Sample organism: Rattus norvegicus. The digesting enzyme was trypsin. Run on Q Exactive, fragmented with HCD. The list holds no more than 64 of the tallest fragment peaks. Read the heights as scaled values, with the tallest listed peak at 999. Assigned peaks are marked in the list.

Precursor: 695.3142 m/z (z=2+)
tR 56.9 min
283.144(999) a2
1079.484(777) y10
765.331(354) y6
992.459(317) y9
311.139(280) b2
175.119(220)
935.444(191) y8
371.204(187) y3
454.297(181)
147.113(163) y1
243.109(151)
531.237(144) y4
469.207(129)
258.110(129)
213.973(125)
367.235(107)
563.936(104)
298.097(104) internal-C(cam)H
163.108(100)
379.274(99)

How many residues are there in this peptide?
12 amino acid residues.

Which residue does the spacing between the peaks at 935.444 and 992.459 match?
They sit 57.015 apart, and that matches glycine (G) (residue mass 57.021).

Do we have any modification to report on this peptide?
Yes (carbamidomethylation on C9).

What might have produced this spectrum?
FYSGGLAYC(cam)HSK 99%